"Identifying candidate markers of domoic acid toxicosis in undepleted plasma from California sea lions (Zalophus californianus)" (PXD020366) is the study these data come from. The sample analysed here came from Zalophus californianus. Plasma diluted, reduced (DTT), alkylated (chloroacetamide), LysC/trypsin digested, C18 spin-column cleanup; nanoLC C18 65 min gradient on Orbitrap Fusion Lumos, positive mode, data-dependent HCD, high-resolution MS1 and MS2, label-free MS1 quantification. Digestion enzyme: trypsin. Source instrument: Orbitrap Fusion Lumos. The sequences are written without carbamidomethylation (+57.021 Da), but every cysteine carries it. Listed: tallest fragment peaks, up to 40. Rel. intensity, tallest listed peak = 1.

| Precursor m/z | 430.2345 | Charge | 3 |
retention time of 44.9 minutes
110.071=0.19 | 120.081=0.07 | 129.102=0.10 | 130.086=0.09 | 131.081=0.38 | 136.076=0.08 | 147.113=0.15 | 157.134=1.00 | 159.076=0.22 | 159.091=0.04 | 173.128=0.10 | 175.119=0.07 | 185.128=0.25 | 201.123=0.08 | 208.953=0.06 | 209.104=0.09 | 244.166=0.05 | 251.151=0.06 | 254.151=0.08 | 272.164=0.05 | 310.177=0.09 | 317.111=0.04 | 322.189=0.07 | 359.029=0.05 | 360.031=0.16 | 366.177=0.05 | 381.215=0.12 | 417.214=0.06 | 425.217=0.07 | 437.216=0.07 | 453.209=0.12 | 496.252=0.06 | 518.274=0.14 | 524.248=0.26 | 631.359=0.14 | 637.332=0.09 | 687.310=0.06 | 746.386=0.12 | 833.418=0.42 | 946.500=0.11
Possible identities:
- ALSALSDLHAYK	very high
Molecular formula: C58H93N15O18 | Calculated monoisotopic mass: 1287.6823 Da | Explained intensity: 81% | Cleavages seen: 10 of 11 | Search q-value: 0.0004 | Measured neutral mass: 1287.682 Da | Residues the ladder does not order: A1-L2
Explained peaks:
mz,ion
110.071,immonium H
129.102,y1-H2O
130.086,y1-NH3
131.081,int. SA-CO
136.076,immonium Y
147.113,y1
157.134,a2
159.076,int. SA
173.128,int. LS-CO
185.128,b2
201.123,int. LS
209.104,int. HA
244.166,a3
251.151,int. LH
254.151,b3-H2O
272.164,b3
310.177,y2
322.189,int. LHA
366.177,int. DLH
381.215,y3
417.214,y7++
437.216,int. DLHA
453.209,int. SDLH
518.274,y4
631.359,y5
746.386,y6
833.418,y7
946.500,y8